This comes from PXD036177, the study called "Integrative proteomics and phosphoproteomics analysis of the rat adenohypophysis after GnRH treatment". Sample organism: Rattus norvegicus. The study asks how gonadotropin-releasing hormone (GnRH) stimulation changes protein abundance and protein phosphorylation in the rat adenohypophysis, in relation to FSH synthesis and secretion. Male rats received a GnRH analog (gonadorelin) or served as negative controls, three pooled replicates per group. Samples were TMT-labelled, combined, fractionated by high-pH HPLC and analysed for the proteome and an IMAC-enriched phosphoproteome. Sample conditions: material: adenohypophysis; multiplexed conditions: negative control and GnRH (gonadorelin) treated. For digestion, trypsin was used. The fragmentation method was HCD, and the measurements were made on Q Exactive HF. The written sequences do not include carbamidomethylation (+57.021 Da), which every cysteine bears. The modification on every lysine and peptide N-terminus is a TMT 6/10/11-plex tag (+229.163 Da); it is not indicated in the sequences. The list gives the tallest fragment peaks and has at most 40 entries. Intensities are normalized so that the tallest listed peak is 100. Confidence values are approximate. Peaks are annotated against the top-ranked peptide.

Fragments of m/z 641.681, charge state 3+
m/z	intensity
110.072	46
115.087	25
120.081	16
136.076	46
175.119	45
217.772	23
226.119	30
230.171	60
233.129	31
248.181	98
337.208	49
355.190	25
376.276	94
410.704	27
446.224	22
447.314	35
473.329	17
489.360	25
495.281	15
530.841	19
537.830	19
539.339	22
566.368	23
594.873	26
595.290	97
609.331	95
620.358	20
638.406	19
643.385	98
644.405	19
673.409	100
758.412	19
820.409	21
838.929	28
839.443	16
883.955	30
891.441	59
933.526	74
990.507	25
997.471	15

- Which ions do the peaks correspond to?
  376.276 y1, 447.314 y2, 673.409 y4, 337.208 y4²⁺, 933.526 y6, 595.290 b3, 820.409 b5, 891.441 b6, 990.507 b7, 136.076 imm. Y, 230.171 tag ion

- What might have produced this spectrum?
  YSDPQAVPYPEAK
Confidence: 99%

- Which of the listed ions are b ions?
  b3, b5, b6 and b7.

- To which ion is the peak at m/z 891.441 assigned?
  m/z 891.441, ion b6, the first 6 residues (YSDPQA), charge 1+.